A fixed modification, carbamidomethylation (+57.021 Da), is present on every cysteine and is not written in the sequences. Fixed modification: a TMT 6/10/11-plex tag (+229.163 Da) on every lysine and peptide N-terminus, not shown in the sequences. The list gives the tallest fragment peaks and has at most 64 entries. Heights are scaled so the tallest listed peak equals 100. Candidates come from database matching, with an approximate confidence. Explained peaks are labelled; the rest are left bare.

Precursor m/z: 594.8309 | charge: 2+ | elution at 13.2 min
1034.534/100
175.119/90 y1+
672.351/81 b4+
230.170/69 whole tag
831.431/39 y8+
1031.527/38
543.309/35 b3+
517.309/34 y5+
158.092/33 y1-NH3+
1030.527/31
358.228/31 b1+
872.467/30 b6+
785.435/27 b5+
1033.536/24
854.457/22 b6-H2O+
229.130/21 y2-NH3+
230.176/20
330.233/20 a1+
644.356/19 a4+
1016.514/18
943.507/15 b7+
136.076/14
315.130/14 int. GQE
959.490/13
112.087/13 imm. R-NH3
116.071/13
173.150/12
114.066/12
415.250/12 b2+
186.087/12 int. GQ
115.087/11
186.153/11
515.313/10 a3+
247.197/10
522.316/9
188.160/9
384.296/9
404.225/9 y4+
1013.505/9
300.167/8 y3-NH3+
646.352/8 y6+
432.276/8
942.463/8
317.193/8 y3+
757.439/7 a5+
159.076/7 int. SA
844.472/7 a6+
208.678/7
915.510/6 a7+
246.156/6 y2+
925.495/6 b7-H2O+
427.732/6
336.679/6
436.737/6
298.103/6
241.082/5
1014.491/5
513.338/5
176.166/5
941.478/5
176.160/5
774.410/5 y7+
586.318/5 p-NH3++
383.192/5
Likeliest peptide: QGQELSAAR
P(correct): 0.99
PTMs: only the fixed ones
Monoisotopic mass: 1187.6461 Da
Precursor mass error: +0.9 ppm
Matched intensity: 61%
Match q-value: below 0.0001
Organism: Homo sapiens
Neutral mass: 1187.647 Da

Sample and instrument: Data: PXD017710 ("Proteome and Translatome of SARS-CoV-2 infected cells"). Sample from Homo sapiens. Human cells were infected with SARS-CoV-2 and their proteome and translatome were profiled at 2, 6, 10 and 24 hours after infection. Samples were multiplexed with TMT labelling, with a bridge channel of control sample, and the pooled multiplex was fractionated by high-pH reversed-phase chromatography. Recorded for this sample: run type: fraction series; material: cells; fraction: 2. The protease used was trypsin. Fragmentation by HCD; spectra measured on Q Exactive HF.